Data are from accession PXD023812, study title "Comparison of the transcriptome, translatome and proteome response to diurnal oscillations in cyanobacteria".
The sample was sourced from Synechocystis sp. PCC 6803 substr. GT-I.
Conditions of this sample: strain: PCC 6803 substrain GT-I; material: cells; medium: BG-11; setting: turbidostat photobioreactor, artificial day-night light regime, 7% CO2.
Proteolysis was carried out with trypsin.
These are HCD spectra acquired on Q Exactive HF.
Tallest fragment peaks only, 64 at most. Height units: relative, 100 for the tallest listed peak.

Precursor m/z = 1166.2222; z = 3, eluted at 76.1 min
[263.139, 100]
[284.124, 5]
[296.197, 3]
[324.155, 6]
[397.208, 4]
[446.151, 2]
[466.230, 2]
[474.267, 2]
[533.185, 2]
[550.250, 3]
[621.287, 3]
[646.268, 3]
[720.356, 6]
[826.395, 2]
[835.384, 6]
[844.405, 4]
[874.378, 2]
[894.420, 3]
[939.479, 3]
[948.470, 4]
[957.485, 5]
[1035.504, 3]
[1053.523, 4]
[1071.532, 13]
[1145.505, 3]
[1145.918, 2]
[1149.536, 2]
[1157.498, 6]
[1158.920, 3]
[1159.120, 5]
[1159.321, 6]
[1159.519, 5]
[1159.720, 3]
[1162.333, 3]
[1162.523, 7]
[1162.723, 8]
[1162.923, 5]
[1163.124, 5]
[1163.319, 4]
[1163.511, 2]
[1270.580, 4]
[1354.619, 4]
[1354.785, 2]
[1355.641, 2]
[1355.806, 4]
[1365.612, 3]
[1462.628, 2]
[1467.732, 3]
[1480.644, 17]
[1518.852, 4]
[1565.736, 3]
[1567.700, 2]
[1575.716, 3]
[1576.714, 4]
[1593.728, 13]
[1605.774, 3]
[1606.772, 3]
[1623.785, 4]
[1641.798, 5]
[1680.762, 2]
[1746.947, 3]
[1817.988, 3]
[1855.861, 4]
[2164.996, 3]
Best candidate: ISLVDSGN(+0.98)GINPGELSSPPEPEAVDLSNTDDIPF
ID confidence: tentative
Fragment assignments:
263.139  y2
284.124  internal PGE
296.197  b3-H2O
324.155  internal PPE
397.208  internal PGEL
446.151  internal NTDD
550.250  internal PPEPE
621.287  internal PPEPEA
826.395  b9-H2O
844.405  b9
939.479  b10-H2O
957.485  b10
1053.523  b11-H2O
1071.532  b11
1467.732  b15
1623.785  b17-H2O
1641.798  b17
1855.861  y17